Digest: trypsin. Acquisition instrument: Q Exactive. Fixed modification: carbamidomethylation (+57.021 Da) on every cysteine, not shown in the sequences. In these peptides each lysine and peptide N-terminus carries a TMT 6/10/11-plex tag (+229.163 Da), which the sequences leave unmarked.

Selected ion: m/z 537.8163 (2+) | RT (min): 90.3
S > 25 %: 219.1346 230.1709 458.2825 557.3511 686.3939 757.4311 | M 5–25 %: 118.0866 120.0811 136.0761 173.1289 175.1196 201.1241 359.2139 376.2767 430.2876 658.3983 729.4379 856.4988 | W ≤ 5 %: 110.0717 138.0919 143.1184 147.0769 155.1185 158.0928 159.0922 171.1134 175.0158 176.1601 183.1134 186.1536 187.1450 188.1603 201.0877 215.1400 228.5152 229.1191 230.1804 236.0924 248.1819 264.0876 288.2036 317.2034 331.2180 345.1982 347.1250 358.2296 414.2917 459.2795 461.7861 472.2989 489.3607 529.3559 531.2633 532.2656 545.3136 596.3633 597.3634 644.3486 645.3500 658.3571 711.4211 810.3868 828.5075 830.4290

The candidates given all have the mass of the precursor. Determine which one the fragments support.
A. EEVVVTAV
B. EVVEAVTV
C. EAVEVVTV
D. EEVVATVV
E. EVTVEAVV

B
Ion matches (b and y): 3 for A, 8 for B, 6 for C, 4 for D and 4 for E.

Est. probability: 0.99
Marked peaks:
* 118.09 = y1
* 143.12 = internal-AV-28
* 171.11 = internal-AV
* 201.09 = internal-EA
* 201.12 = y2-18
* 219.13 = y2
* 229.12 = internal-VE
* 230.17 = whole tag
* 331.22 = a1
* 359.21 = b1
* 430.29 = a2
* 458.28 = b2
* 529.36 = a3
* 557.35 = b3
* 658.40 = a4
* 686.39 = b4
* 729.44 = a5
* 757.43 = b5
* 828.51 = a6
* 856.50 = b6